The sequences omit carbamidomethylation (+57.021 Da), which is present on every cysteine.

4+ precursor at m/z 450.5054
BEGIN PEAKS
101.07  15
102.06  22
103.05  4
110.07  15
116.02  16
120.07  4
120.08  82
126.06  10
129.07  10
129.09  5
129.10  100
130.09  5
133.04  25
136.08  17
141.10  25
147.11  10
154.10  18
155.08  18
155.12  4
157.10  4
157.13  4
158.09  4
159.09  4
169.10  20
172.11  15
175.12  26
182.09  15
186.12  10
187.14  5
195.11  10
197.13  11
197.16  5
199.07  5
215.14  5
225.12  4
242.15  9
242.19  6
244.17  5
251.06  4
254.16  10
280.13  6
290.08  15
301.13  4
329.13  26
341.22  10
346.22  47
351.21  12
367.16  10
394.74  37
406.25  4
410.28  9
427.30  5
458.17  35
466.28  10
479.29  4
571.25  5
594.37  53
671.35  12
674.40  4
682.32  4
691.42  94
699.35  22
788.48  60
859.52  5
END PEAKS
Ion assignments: y1 = 147.11; y2 = 244.17; y3 = 341.22; y5 = 594.37; y6 = 691.42; y6^2 = 346.22; y7 = 788.48; y7^2 = 394.74; y8 = 859.52; b2 = 242.19; b4 = 410.28; b6 = 699.35; y1-H2O = 129.10; y1-NH3 = 130.09; y6-NH3 = 674.40; b4-NH3^2 = 197.13; b6-NH3 = 682.32; internal PAC = 329.13; internal PPR = 351.21; internal PACE = 458.17; internal PACEI = 571.25; Q immonium = 101.07; E immonium = 102.06; C(cam) immonium = 133.04
Candidate sequences:
1. KLPACEIQAPPPRPPK 99%
Calculated monoisotopic mass: 1797.9924 Da
Mass error: +0.1 ppm
Intensity explained: 58%
Source protein: Protein THEMIS2 (THEMIS2, Q5TEJ8)
Location: 541-556
Species: Homo sapiens
Precursor neutral mass: 1797.992 Da

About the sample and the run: Organism(s): Homo sapiens. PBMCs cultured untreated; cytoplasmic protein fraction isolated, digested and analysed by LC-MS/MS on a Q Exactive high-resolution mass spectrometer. For digestion, trypsin was used. Fragmentation by HCD.